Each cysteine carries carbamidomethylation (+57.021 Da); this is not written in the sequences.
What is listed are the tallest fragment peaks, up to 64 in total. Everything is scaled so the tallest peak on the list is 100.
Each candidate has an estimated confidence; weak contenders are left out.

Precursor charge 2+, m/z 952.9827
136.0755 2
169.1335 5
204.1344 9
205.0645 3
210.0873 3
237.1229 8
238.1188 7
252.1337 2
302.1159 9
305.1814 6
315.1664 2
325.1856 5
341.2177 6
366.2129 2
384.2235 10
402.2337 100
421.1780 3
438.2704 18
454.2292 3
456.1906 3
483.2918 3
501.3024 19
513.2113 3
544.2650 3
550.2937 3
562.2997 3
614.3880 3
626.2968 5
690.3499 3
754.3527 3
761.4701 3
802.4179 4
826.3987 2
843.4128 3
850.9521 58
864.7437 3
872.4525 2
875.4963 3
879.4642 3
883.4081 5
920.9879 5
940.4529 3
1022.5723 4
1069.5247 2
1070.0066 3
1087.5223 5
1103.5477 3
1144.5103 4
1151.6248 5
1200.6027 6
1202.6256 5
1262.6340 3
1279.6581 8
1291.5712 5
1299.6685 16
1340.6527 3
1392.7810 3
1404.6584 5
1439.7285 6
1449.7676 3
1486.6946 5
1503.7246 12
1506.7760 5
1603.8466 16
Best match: M[Oxidation]GPPGGLQEFNFIVPTGK, almost certain
PTMs: oxidation on M1
Precursor error: +0.3 ppm
Matched intensity: 74%
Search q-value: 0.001
Species: Homo sapiens
Observed mass: 1903.951 Da
Cleavage: one end was not made by the enzyme
Stretches of unproven order: G17-K18
Assignments:
- 402.2337: y4
- 850.9521: y16++
- 501.3024: y5
- 1603.8466: y15
- 1503.7246: b14
- 384.2235: y4-H2O
- 204.1344: y2
- 302.1159: b3
- 1279.6581: y11
- 238.1188: b3-CH4SO
- 305.1814: y3
- 1439.7285: b14-CH4SO
- 626.2968: b7
- 1506.7760: y14
- 883.4081: b9
- 920.9879: precursor-CH4SO++
- 1404.6584: b13
- 1291.5712: b12
- 1486.6946: b14-NH3
- 325.1856: internal PGGL
- 1144.5103: b11
- 1022.5723: y9
- 802.4179: y15++
- 205.0645: b2
- 1340.6527: b13-CH4SO
- 875.4963: y8
- 754.3527: b8
- 1449.7676: y13
- 614.3880: y6
- 513.2113: b6
- 456.1906: b5
- 1262.6340: y11-NH3
- 879.4642: y17++
- 550.2937: internal PPGGLQ
- 562.2997: b7-CH4SO
- 483.2918: y5-H2O
- 252.1337: internal GPP

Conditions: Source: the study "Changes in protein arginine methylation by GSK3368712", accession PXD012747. Material from Homo sapiens was analysed. The digestion used trypsin. Which fragmentation method? HCD.